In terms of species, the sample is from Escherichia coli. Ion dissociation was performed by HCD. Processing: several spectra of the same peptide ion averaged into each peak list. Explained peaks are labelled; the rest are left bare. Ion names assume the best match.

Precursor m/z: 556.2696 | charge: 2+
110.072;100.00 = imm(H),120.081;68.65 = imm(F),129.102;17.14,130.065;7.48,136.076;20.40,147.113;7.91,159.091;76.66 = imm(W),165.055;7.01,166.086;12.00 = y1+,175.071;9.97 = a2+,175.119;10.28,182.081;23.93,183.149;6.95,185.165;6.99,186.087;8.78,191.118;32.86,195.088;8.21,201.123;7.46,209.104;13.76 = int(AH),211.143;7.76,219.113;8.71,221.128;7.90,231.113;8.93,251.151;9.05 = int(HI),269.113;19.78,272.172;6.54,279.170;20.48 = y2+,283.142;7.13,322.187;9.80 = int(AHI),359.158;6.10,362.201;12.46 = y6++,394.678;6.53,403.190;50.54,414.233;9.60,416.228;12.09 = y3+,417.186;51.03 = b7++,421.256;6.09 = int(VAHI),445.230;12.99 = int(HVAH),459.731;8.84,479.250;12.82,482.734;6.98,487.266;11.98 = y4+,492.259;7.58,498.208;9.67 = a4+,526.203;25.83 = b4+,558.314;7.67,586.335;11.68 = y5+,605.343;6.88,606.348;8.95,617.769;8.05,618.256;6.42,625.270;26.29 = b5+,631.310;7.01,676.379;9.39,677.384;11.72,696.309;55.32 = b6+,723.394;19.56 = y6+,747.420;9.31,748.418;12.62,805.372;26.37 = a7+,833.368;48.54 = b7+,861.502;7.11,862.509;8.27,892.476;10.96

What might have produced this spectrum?
DSWHVAHIF 99%

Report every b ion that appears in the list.
b4, b5, b6 and b7.

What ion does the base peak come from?
The signal at m/z 110.072 is annotated imm(H): the immonium ion of histidine.

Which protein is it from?
Uncharacterized oxidoreductase YhhX (yhhX, P46853), residues 27 to 35.

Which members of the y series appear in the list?
y1, y2, y3, y4, y5 and y6.